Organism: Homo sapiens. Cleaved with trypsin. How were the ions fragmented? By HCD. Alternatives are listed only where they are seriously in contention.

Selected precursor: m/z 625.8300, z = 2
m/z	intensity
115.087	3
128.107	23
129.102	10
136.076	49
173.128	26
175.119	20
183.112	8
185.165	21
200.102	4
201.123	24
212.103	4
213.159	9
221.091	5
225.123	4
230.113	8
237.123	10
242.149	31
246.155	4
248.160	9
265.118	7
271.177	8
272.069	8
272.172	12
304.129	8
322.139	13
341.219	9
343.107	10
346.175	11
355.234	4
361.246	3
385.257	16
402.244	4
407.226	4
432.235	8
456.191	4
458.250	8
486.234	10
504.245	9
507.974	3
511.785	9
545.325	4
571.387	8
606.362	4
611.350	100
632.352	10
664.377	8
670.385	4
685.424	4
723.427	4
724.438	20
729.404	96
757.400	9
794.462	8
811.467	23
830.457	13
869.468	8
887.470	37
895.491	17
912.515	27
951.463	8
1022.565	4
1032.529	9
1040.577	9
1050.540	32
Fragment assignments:
immonium Y	136.076
a2	173.128
y1	175.119
b2-H2O	183.112
b2	201.123
internal YG	221.091
internal TY-CO	237.123
y2	246.155
internal TY	265.118
internal TYG-H2O	304.129
internal TYG	322.139
b3-H2O	346.175
y3	432.235
b5-H2O	504.245
y4	545.325
y5	632.352
y6	729.404
y7	830.457
y8-H2O	869.468
y8	887.470
y9-H2O	1032.529
y9	1050.540
Possible sequences:
- VTYGTPSLWAR (confident, 99%)
Modifications: none | Theoretical neutral mass: 1249.6455 Da | Share of listed intensity explained: 45% | Bond coverage: 9 of 10 | Protein match: Serine protease HTRA2, mitochondrial (HTRA2, O43464) | Neutral mass: 1249.645 Da | Order not fixed by the main ion series: V1-T2